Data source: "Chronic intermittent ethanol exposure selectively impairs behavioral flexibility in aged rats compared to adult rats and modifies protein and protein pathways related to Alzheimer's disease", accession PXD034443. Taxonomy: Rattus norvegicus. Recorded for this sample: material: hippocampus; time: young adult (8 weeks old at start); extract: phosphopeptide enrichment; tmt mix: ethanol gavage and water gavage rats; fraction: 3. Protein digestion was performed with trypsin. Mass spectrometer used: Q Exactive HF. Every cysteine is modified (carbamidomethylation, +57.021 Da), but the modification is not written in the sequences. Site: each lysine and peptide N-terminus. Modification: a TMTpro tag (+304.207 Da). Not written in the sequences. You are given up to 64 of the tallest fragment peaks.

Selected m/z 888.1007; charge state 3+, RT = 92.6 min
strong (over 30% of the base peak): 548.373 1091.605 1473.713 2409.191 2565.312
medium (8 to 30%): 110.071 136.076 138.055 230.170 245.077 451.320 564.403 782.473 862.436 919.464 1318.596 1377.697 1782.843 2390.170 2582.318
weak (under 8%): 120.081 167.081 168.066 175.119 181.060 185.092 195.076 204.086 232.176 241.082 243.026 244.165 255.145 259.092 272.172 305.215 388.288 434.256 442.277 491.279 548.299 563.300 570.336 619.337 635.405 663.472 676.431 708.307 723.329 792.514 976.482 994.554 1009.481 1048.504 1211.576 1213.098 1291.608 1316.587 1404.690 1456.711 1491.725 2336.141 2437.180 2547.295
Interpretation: EECPRPMSIS(+79.97)PPDFSPK
How sure: high, 99%
Other candidates: n/a
Modified residues: phosphorylation on S10
Molecular formula: C101[13C]14H183N24[15N]4O37PS2
Bond coverage: 12 of 16
Species: Rattus norvegicus
Precursor neutral mass: 2661.280 Da
Ion assignments: immonium F = 120.081 | tag ion = 305.215 | b1 = 434.256 | y1 = 451.320 | y2 = 548.373 | b2 = 563.300 | y3 = 635.405 | b3 = 723.329 | y4 = 782.473 | b5 = 976.482 | y6 = 994.554 | y7 = 1091.605 | b8 = 1291.608 | b9 = 1404.690 | b10-H3PO4 = 1473.713 | b13-H3PO4 = 1782.843